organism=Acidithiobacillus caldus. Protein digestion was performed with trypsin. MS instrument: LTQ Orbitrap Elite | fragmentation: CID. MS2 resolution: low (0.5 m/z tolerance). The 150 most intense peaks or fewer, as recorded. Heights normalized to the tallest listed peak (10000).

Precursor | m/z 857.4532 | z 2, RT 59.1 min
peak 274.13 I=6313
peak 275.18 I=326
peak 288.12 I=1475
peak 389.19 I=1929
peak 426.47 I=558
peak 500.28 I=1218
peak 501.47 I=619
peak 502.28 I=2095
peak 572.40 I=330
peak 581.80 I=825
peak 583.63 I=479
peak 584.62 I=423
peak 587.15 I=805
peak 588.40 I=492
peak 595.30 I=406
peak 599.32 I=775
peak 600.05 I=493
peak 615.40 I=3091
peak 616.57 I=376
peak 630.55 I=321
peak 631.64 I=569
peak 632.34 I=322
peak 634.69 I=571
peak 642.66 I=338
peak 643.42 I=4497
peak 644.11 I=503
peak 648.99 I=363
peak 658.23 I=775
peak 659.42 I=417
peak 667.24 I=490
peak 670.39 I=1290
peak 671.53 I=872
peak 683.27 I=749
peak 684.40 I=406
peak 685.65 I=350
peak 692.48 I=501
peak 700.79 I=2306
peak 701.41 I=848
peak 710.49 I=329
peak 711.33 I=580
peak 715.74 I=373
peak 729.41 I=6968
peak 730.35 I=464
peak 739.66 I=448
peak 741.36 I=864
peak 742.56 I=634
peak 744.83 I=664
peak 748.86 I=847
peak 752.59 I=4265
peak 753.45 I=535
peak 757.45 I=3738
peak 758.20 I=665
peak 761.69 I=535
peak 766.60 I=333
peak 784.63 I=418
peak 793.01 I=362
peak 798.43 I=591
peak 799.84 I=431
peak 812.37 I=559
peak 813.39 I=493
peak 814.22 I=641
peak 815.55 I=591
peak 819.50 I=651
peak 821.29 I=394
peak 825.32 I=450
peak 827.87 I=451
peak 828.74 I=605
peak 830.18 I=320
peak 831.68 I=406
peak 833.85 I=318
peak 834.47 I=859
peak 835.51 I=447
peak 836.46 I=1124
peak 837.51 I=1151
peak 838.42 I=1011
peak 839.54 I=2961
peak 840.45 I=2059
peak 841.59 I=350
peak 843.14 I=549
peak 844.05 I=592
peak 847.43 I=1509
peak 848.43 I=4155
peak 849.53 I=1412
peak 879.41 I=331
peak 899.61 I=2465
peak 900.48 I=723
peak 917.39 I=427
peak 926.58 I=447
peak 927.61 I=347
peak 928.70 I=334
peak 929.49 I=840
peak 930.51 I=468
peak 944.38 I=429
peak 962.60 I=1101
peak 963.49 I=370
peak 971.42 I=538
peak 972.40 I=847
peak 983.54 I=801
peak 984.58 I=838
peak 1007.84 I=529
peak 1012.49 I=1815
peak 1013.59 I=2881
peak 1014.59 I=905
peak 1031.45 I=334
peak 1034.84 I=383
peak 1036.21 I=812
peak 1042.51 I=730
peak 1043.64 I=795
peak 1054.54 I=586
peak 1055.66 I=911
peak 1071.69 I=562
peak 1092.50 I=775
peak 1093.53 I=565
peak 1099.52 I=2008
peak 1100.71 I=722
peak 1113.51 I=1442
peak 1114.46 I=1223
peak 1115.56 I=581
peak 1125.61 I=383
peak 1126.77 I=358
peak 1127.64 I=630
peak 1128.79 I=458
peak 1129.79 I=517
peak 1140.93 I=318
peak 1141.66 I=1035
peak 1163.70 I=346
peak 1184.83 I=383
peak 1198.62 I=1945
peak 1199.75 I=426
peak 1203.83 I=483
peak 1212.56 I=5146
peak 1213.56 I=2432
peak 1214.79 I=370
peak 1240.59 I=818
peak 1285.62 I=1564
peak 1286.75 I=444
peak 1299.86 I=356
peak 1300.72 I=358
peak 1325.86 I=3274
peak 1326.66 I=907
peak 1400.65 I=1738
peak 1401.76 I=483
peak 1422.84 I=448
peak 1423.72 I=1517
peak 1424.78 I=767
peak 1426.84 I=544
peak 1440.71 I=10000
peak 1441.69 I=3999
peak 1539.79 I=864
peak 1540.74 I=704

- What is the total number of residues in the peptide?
  It contains 15 residues.

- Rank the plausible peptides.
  {"SLLDSGQNFHLIDVR": 0.99}

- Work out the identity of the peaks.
  274.13 y2; 389.19 y3; 502.28 y4; 615.40 y5; 616.57 y5 M+1; 643.42 y11^2; 683.27 b7-18; 700.79 y12^2; 701.41 b7; 752.59 y6; 753.45 y6 M+1; 757.45 y13^2; 798.43 b8-17; 848.43 precursor-18^2; 899.61 y7; 900.48 y7 M+1; 944.38 b9-18; 1013.59 y8; 1014.59 y8 M+1; 1099.52 b10; 1100.71 b10 M+1; 1141.66 y9; 1198.62 y10; 1199.75 y10 M+1; 1212.56 b11; 1213.56 b11 M+1; 1285.62 y11; 1286.75 y11 M+1; 1325.86 b12; 1326.66 b12 M+1; 1400.65 y12; 1401.76 y12 M+1; 1423.72 b13-17; 1424.78 b13-17 M+1; 1440.71 b13; 1441.69 b13 M+1; 1539.79 b14; 1540.74 b14 M+1

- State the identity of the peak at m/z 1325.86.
  m/z 1325.86 = b12; the first 12 residues (SLLDSGQNFHLI), charge 1+.

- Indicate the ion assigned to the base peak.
  The ion observed at m/z 1440.71 is b13. It represents the first 13 residues (SLLDSGQNFHLID), charge 1+.